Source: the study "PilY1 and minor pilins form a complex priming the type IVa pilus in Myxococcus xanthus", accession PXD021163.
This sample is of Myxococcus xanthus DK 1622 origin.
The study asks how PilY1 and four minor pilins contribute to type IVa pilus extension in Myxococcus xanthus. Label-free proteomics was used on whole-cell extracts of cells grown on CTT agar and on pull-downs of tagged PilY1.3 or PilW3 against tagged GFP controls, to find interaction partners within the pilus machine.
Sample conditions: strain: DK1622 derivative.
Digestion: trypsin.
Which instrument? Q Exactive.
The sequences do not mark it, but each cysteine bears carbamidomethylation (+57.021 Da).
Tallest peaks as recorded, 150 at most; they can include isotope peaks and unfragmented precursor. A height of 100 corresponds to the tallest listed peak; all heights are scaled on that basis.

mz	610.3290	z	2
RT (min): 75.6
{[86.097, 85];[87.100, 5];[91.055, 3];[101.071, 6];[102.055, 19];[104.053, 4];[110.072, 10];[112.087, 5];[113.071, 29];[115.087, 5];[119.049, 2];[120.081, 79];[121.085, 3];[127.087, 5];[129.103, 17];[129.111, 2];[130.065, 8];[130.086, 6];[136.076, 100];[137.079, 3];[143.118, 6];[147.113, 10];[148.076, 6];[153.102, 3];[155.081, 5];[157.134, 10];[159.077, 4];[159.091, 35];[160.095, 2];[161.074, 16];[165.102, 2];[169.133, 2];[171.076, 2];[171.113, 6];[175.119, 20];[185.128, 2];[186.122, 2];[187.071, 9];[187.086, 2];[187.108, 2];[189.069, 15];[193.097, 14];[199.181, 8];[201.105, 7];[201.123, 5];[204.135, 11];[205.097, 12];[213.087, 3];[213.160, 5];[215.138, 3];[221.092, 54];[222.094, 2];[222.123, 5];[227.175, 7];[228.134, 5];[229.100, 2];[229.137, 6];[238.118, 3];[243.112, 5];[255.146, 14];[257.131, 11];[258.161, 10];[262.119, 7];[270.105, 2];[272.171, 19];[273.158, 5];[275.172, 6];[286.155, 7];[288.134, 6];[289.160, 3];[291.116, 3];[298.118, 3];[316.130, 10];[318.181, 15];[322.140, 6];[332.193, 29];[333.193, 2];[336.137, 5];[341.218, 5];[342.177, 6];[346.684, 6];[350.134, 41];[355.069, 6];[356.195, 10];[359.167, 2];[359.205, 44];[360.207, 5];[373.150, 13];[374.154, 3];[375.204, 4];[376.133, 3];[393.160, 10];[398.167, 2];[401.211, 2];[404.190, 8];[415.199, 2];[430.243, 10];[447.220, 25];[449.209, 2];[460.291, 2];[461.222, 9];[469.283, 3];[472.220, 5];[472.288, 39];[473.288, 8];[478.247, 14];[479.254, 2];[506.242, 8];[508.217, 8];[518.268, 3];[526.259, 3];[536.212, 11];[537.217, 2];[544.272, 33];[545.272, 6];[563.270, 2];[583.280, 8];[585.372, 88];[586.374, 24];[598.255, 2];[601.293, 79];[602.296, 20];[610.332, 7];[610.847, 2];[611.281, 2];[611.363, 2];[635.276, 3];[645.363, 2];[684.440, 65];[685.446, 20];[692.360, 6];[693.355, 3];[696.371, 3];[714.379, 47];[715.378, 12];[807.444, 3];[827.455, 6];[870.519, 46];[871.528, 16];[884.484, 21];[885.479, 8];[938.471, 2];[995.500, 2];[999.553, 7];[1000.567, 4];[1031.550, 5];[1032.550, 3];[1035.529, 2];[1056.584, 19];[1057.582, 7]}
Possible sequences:
1. YGEWVLLSPR: confident, 99%
Calculated monoisotopic mass: 1218.6397 Da | Mass error: +3.1 ppm | Share of listed intensity explained: 52% | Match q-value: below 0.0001 | Source protein: Cytochrome c-type biogenesis protein (MXAN_3235, Q1D7D9) | Position in protein: 90-99 | Protein's organism: Myxococcus xanthus | Measured neutral mass: 1218.643 Da | Residues the ladder does not order: none
Peaks accounted for: 86.097 [L/I immonium], 87.100 [L/I immonium 13C], 102.055 [E immonium], 112.087 [R-NH3 immonium], 136.076 [Y immonium], 137.079 [Y immonium 13C], 159.077 [GE-CO internal], 159.091 [W immonium], 160.095 [W immonium 13C], 175.119 [y1], 187.071 [GE internal], 193.097 [a2], 199.181 [LL-CO internal], 201.123 [LS internal], 213.160 [VL internal], 221.092 [b2], 222.094 [b2 13C], 227.175 [LL internal], 255.146 [y2-NH3], 258.161 [WV-CO internal], 272.171 [y2], 286.155 [WV internal], 288.134 [EW-CO internal], 298.118 [EW-H2O internal], 316.130 [EW internal], 322.140 [a3], 342.177 [y3-NH3], 350.134 [b3], 359.205 [y3], 360.207 [y3 13C], 373.150 [GEW internal], 374.154 [GEW internal 13C], 415.199 [EWV internal], 472.220 [GEWV internal], 472.288 [y4], 473.288 [y4 13C], 508.217 [a4], 536.212 [b4], 537.217 [b4 13C], 585.372 [y5], 586.374 [y5 13C], 635.276 [b5], 684.440 [y6], 685.446 [y6 13C], 870.519 [y7], 871.528 [y7 13C], 999.553 [y8], 1056.584 [y9], 1057.582 [y9 13C]